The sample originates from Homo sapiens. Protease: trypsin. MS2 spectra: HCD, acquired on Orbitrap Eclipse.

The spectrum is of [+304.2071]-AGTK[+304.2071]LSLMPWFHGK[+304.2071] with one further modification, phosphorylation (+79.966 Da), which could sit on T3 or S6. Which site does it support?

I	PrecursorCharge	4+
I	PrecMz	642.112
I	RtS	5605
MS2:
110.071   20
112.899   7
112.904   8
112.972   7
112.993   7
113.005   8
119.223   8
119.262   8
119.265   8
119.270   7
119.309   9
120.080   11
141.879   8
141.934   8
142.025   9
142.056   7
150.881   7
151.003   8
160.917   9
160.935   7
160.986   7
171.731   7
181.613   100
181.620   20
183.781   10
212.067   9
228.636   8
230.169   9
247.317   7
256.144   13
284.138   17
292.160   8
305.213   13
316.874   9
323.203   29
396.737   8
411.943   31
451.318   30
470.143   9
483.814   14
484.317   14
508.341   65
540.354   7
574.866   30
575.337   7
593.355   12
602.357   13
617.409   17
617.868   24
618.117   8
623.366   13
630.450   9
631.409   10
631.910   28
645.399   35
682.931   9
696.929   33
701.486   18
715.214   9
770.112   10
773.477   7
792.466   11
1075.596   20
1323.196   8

Agreement with b4++ at 483.814 and b5++ at 540.354 is found for S6 but not for T3. The modification resides on S6; written in full, [+304.2071]-AGTK[+304.2071]LS[+79.9663]LMPWFHGK[+304.2071].

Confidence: 99%
Fragment ions:
  451.318 y1
  508.341 y2
  645.399 y3
  323.203 y3++
  792.466 y4
  396.737 y4++
  1075.596 y6
  483.814 b4++
  540.354 b5++
  574.866 b6-H3PO4++
  631.409 b7-H3PO4++
  696.929 b8-H3PO4++
  110.071 imm H
  120.080 imm F
  305.213 whole tag
  484.317 b4++ M+1